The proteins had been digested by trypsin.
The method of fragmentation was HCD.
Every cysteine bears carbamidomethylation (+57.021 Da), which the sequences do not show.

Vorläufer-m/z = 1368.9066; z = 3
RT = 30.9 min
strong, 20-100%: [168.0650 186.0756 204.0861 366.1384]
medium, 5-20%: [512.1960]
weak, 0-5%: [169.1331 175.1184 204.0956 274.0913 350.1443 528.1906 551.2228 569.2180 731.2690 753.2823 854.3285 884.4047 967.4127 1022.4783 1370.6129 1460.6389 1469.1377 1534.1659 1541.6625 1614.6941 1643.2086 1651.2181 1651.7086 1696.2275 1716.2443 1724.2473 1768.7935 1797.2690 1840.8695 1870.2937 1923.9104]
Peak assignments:
mz,ion
175.12,y1 +R
551.22,y4 +CSE
753.28,y6 +SD
854.33,y7 +T
967.41,y8 +L
168.07,ox HexNAc-2H2O
186.08,ox HexNAc-H2O
204.09,ox HexNAc
366.14,ox HexHexNAc
512.20,ox HexHexNAcFuc
528.19,ox Hex2HexNAc
1022.48,Y1^2
1840.87,Y0
Rank 1: YLPVNSSLLTSDCSER plus an N-glycan near 2264 Da; its composition is open - 90%